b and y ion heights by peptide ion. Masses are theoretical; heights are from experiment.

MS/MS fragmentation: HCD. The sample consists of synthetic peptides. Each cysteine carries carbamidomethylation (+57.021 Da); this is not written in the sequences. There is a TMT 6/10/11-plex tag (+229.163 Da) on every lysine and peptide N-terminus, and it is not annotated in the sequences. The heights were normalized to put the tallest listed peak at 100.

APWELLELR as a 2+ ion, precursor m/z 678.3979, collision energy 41
175.1190 / 75% "y_1"
288.2030 / 100% "y_2"
301.2073 / 83% "b_1"
398.2601 / 7% "b_2"
417.2456 / 7% "y_3"
528.2979 / 2% "y_8++"
530.3297 / 8% "y_4"
584.3394 / 18% "b_3"
643.4138 / 35% "y_5"
713.3820 / 82% "b_4"
772.4564 / 17% "y_6"
826.4661 / 51% "b_5"
939.5501 / 17% "b_6"
958.5356 / 20% "y_7"
1055.5884 / 80% "y_8"
1068.5928 / 15% "b_7"

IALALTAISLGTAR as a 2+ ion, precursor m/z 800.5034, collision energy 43
175.1190 / 52% "y_1"
246.1561 / 9% "y_2"
343.2543 / 89% "b_1"
347.2037 / 4% "y_3"
404.2252 / 11% "y_4"
414.2914 / 100% "b_2"
517.3093 / 10% "y_5"
527.3754 / 63% "b_3"
598.4125 / 62% "b_4"
604.3413 / 12% "y_6"
711.4966 / 28% "b_5"
717.4254 / 8% "y_7"
788.4625 / 14% "y_8"
812.5443 / 22% "b_6"
883.5814 / 16% "b_7"
889.5101 / 18% "y_9"
996.6655 / 5% "b_8"
1002.5942 / 13% "y_10"
1073.6313 / 23% "y_11"
1083.6975 / 2% "b_9"
1186.7155 / 15% "y_12"
1257.7526 / 30% "y_13"

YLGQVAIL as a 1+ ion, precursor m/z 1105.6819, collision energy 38
393.2336 / 86% "b_1"
506.3176 / 37% "b_2"
563.3391 / 45% "b_3"
691.3976 / 100% "b_4"
790.4661 / 40% "b_5"
861.5032 / 29% "b_6"
974.5872 / 3% "b_7"

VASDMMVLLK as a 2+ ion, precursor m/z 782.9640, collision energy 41
329.2386 / 59% "b_1"
376.2757 / 65% "y_1"
400.2757 / 30% "b_2"
487.3078 / 12% "b_3"
489.3598 / 40% "y_2"
602.3347 / 100% "b_4"
602.4438 / 37% "y_3"
701.5123 / 15% "y_4"
733.3752 / 67% "b_5"
832.5527 / 9% "y_5"
864.4156 / 78% "b_6"
963.4841 / 46% "b_7"
1076.5681 / 21% "b_8"
1078.6202 / 3% "y_7"
1165.6522 / 6% "y_8"
1189.6522 / 5% "b_9"
1236.6893 / 11% "y_9"

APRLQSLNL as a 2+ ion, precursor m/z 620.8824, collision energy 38
132.1019 / 9% "y_1"
246.1448 / 41% "y_2"
301.2073 / 84% "b_1"
334.2263 / 15% "b_4++"
359.2289 / 4% "y_3"
398.2601 / 25% "b_2"
441.7716 / 47% "b_6++"
446.2609 / 1% "y_4"
498.3136 / 39% "b_7++"
554.3612 / 8% "b_3"
555.3351 / 100% "b_8++"
574.3195 / 1% "y_5"
667.4453 / 8% "b_4"
795.5038 / 4% "b_5"
843.5047 / 2% "y_7"
882.5359 / 9% "b_6"
940.5574 / 41% "y_8"
995.6199 / 9% "b_7"
1109.6628 / 4% "b_8"

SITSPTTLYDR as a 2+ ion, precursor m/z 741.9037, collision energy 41
175.1190 / 100% "y_1"
290.1459 / 8% "y_2"
317.2022 / 55% "b_1"
430.2863 / 24% "b_2"
453.2092 / 8% "y_3"
531.3340 / 28% "b_3"
566.2933 / 7% "y_4"
618.3660 / 45% "b_4"
667.3409 / 4% "y_5"
768.3887 / 2% "y_6"
816.4664 / 11% "b_6"
865.4414 / 8% "y_7"
917.5141 / 10% "b_7"
952.4734 / 8% "y_8"
1053.5211 / 8% "y_9"
1166.6052 / 4% "y_10"